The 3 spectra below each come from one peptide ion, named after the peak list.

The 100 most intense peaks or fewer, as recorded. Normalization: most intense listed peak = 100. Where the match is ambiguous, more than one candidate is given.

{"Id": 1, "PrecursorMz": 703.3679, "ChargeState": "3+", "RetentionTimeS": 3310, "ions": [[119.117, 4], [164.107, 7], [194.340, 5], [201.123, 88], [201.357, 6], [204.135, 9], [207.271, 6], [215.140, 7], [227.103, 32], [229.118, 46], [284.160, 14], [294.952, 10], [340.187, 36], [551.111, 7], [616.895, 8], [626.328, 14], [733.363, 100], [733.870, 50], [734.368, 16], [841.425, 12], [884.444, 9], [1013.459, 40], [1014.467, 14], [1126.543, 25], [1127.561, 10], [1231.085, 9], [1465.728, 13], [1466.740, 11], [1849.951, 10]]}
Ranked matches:
* DIITSLPEILGDSQHADVGK, probable, 90%
Error: +1.0 ppm | Explained intensity: 83% | Bonds covered: 7 of 19 | Observed mass: 2107.082 Da
Ions assigned:
ion	m/z
a2	201.123
y2	204.135
int(IT)	215.140
int(PE)	227.103
b2	229.118
int(LPE)	340.187
y6	626.328
y14 2+	733.363
y14 2+ iso1	733.870
y14 2+ iso2	734.368
y8	841.425
y10	1013.459
y10 iso1	1014.467
y11	1126.543
y14	1465.728
y14 iso1	1466.740

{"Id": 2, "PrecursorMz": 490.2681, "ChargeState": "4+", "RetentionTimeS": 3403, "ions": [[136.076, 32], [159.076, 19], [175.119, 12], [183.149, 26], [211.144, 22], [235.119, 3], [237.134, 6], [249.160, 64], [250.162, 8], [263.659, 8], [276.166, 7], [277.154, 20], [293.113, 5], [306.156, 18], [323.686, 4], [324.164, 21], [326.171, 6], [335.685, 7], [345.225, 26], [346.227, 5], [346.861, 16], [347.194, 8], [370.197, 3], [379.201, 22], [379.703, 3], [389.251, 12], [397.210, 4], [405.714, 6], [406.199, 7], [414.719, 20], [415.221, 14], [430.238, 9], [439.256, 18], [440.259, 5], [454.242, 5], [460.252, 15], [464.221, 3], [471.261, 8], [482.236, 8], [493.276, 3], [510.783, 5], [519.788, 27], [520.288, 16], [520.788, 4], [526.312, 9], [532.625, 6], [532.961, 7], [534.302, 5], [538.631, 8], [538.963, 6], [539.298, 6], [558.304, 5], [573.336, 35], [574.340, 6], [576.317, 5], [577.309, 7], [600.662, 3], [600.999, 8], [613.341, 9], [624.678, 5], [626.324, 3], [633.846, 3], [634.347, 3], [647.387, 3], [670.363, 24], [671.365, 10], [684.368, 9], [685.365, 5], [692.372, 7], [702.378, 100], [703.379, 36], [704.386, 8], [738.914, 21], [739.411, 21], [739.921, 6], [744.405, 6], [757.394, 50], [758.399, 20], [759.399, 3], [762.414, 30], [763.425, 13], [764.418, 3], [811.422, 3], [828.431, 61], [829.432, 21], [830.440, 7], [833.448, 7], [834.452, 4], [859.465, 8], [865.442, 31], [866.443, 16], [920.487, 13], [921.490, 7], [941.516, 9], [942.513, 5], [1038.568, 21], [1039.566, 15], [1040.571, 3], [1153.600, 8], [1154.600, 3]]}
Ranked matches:
* SASVHPLIDPLASGSHLTR, secure, 99%
Error: +2.6 ppm | Explained intensity: 56% | Bonds covered: 15 of 18 | Observed mass: 1957.043 Da
Ions assigned:
ion	m/z
b2	159.076
y1	175.119
int(PL-CO)	183.149
int(PL)	211.144
int(HP)	235.119
int(VH)	237.134
y4 2+	263.659
y2	276.166
int(SVH-H2O)	306.156
int(SVH)	324.164
int(IDP)	326.171
y6 2+	335.685
y10 3+	346.861
y10 3+ iso1	347.194
y7-H2O 2+	370.197
y7 2+	379.201
y7 2+ iso1	379.703
y3	389.251
int(DPLA)	397.210
y8-H2O 2+	405.714
y8 2+	414.719
y8 2+ iso1	415.221
int(PLID)	439.256
int(PLID) iso1	440.259
a5	454.242
b5-H2O	464.221
y9 2+	471.261
b5	482.236
y10-H2O 2+	510.783
y10 2+	519.788
y10 2+ iso1	520.288
y10 2+ iso2	520.788
y4	526.312
y15 3+	538.631
y15 3+ iso1	538.963
y15 3+ iso2	539.298
y17 3+	600.662
y5	613.341
y12 2+	633.846
y12 2+ iso1	634.347
y6	670.363
y6 iso1	671.365
b7	692.372
y14 2+	738.914
y14 2+ iso1	739.411
y7	757.394
y7 iso1	758.399
y7 iso2	759.399
y8	828.431
y8 iso1	829.432
y8 iso2	830.440
b9	920.487
b9 iso1	921.490
y9	941.516
y9 iso1	942.513
y10	1038.568
y10 iso1	1039.566
y10 iso2	1040.571
y11	1153.600
y11 iso1	1154.600

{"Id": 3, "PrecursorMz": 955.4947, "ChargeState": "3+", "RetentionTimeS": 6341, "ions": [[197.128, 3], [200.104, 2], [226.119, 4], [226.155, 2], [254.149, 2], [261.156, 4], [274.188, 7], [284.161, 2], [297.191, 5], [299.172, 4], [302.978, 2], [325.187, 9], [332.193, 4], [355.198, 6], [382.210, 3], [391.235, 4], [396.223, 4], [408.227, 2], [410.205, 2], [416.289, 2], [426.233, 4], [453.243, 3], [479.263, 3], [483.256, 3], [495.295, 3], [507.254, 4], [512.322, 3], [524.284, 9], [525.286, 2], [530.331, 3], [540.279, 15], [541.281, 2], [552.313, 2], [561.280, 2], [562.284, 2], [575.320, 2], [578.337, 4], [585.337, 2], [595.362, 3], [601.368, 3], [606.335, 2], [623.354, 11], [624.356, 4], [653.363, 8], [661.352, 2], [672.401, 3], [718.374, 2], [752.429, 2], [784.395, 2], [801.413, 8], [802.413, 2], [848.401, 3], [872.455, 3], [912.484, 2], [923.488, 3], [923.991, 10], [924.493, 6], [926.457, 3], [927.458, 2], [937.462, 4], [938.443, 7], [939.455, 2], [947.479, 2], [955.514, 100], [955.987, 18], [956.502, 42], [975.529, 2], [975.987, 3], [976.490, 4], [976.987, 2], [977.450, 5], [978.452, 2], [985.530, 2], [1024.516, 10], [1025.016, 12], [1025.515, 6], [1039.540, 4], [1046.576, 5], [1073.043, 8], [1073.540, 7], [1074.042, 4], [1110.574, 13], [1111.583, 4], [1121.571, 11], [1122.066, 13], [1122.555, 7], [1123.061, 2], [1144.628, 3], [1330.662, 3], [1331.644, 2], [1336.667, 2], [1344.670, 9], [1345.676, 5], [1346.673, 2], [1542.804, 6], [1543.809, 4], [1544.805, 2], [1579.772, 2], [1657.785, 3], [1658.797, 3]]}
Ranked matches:
* AGPVQAVPPPPPVPTEPKQPTEEEASSK, probable, 90%
Error: +0.7 ppm | Explained intensity: 32% | Bonds covered: 11 of 27 | Observed mass: 2863.462 Da
Ions assigned:
ion	m/z
b3	226.119
int(GPV)	254.149
a4	297.191
int(VQA)	299.172
b4	325.187
int(EPK)	355.198
int(GPVQ)	382.210
int(VPPP)	391.235
int(PVQA)	396.223
b5	453.243
int(EPKQ)	483.256
int(PVQAV)	495.295
b6-NH3	507.254
b6	524.284
b6 iso1	525.286
int(PKQPT)	552.313
int(PPPPPV)	585.337
a7	595.362
b7-NH3	606.335
b7	623.354
b7 iso1	624.356
y18 2+	975.987
y18 2+ iso1	976.490
y18 2+ iso2	976.987
y9	977.450
y9 iso1	978.452
y19 2+	1024.516
y19 2+ iso1	1025.016
y19 2+ iso2	1025.515
y20 2+	1073.043
y20 2+ iso1	1073.540
y20 2+ iso2	1074.042
y21 2+	1121.571
y21 2+ iso1	1122.066
y12	1330.662
y15	1657.785
y15 iso1	1658.797

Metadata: In terms of species, the sample is from Homo sapiens. Ions fragmented via HCD.